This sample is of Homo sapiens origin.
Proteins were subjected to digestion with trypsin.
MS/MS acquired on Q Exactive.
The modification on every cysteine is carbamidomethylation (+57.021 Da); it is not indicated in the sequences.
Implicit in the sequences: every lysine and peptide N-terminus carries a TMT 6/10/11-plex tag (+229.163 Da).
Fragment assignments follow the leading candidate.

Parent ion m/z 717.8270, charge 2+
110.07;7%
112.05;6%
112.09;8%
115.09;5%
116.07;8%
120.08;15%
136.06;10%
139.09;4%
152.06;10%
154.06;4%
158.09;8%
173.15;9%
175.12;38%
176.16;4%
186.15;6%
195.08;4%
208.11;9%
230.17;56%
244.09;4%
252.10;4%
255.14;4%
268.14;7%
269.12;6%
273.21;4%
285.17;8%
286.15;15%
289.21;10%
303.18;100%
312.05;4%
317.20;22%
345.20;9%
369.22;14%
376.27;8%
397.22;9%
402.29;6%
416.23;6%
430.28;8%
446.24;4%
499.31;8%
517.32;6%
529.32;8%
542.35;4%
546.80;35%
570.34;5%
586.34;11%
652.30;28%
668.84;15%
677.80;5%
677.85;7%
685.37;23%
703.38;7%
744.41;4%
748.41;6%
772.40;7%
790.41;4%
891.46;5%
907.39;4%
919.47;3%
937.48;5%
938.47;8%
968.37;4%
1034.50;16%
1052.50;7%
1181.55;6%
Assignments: {"112.09": "immonium R-NH3", "120.08": "immonium F", "158.09": "y1-NH3", "175.12": "y1", "230.17": "intact tag", "244.09": "int. DQ", "285.17": "y2-H2O", "286.15": "y2-NH3", "289.21": "a1", "303.18": "y2", "317.20": "b1", "402.29": "a2", "430.28": "b2", "499.31": "b3-H3PO4", "570.34": "b4-H3PO4", "652.30": "y5", "668.84": "p-H3PO4++", "685.37": "b5-H3PO4", "772.40": "b6-H3PO4", "907.39": "y8-H3PO4", "919.47": "b7-H3PO4", "1034.50": "b8-H3PO4"}
Best hit: SIS(+79.97)ADSFDQR
Posterior probability: 0.90
Lower-ranked matches: SISADS(+79.97)FDQR (confidence 0.05)
Same sequence; the site is what is uncertain.
Molecular formula: C54[13C]4H93N15[15N]O24P
Cleavages seen: 5 of 9
Taxon: Homo sapiens